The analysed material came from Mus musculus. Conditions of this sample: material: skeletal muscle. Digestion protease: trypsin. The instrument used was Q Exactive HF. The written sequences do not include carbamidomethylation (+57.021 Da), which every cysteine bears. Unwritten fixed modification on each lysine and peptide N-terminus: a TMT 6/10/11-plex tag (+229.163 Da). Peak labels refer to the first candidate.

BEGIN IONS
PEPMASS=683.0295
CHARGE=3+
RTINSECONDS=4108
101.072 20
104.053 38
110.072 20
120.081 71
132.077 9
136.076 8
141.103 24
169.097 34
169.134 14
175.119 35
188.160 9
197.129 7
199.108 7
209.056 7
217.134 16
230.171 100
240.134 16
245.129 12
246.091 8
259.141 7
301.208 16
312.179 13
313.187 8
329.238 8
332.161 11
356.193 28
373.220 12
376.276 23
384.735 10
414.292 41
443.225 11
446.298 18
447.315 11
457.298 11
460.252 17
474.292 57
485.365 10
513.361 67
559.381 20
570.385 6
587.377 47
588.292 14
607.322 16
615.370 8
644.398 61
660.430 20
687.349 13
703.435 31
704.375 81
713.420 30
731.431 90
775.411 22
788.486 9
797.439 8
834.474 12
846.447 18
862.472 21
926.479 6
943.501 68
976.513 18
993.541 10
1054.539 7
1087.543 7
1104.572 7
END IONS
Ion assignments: 175.119: y1 +R; 373.220: y3 +PT; 460.252: y4 +S; 607.322: y5 +F; 704.375: y6 +P; 775.411: y7 +A; 846.447: y8 +A; 943.501: y9 +P; 474.292: b2 +PF; 587.377: b3 +L; 644.398: b4 +G; 731.431: b5 +S; 862.472: b6 +M; 976.513: b7 +N; 1104.572: b8 +Q; 259.141: y2-NH3; 356.193: y3-NH3; 443.225: y4-NH3; 687.349: y6-NH3; 926.479: y9-NH3; 1054.539: y10-NH3; 713.420: b5-H2O; 1087.543: b8-NH3; 446.298: a2; 559.381: a3; 703.435: a5; 834.474: a6; 141.103: int(PA-CO); 169.097: int(PA); 199.108: int(PT); 217.134: int(PF-CO); 240.134: int(PAA); 245.129: int(PF); 246.091: int(MN); 332.161: int(PFS); 101.072: imm. Q; 104.053: imm. M; 120.081: imm. F; 230.171: intact tag
Possible peptides:
1. PFLGSMNQPAAPFSPTR	0.99
Modified residues: only the fixed ones
Calculated mass: 2046.0560 Da
Error: +5.2 ppm
Bond coverage: 14 of 16
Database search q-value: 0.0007
Source protein: Synaptopodin-2 (Synpo2, Q91YE8)
Protein's organism: Mus musculus
Observed mass: 2046.067 Da
Order taken from the database: P1-F2, P15-T16